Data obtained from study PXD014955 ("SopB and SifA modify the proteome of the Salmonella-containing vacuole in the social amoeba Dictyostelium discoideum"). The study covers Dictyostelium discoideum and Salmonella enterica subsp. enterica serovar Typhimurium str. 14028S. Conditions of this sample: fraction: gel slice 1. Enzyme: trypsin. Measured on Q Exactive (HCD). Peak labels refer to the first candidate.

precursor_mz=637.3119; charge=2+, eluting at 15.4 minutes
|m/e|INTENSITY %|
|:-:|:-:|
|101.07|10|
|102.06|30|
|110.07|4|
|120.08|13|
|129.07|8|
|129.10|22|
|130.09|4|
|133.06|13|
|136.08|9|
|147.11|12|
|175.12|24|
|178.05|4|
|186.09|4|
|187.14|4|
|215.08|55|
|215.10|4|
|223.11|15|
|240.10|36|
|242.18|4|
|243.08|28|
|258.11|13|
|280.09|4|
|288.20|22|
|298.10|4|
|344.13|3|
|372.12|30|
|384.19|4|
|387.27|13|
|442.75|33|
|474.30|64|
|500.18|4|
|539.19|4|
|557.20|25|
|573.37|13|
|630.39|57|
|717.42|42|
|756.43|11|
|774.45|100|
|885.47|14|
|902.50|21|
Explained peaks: 774.45: y8, 474.30: y4, 630.39: y6, 215.08: a2, 717.42: y7, 240.10: internal-EQ-18, 442.75: y9-18^2+, 372.12: b3, 102.06: imm E, 243.08: b2, 557.20: b5, 175.12: y1, 288.20: y2, 902.50: y9, 885.47: y9-17, 573.37: y5, 258.11: internal-EQ, 387.27: y3, 756.43: y8-18, 101.07: imm Q, 539.19: b5-18, 186.09: internal-QG, 500.18: b4, 344.13: a3
Top hit: C[Pyro-carbamidomethyl]VEQGSGVSVLR
Certainty: 75%
Precursor neutral mass: 1272.609 Da